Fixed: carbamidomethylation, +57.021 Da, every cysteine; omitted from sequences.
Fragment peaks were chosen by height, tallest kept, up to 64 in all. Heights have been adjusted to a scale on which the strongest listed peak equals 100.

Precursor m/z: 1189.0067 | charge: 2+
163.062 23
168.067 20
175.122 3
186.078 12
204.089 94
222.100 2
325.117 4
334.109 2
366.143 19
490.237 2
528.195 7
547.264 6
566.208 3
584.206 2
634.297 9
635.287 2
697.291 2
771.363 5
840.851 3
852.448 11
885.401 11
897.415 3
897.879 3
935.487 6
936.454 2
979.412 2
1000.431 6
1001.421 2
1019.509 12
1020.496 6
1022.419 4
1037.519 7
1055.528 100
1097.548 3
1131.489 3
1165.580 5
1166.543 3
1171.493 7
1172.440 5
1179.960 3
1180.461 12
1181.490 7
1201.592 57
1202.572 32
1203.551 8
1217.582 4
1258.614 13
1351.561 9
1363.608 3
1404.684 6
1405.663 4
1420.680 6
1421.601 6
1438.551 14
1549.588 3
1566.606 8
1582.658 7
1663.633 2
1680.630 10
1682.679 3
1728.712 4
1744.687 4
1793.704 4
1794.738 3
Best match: SMDSYLNQSYGMDNHSGGGGGSR, probable, 90%
Mods: none
Molecular formula: C94H141N31O38S2
Calculated monoisotopic mass: 2375.9495 Da
Error: +20.7 ppm
Intensity explained: 13%
Backbone bonds with an ion: 12 of 22
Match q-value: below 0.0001
Source protein: DBIRD complex subunit ZNF326 (ZNF326, Q5BKZ1)
Position in protein: 48-70
Organism: Homo sapiens
Observed mass: 2375.999 Da
Annotation: {"y1+": 175.12, "b3+": 334.11, "y6+": 490.24, "y7+": 547.26, "b5+": 584.21, "y8+": 634.30, "b6+": 697.29, "y9+": 771.36, "y17++": 840.85, "y10+": 885.40, "y11+": 1000.43, "y12+": 1131.49, "b10-H2O+": 1171.49, "precursor-NH3++": 1180.46, "y14+": 1351.56}

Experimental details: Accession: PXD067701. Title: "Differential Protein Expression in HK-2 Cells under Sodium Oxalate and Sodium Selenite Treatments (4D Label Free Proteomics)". The sample was prepared from Homo sapiens. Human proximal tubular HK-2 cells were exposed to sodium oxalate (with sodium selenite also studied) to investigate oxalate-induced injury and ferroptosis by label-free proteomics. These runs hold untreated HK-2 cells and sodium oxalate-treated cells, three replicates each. Recorded for this sample: strain: HK-2; material: cells. Peptides were generated by digestion with trypsin. Mass spectrometer: Q Exactive. Fragmentation method: HCD.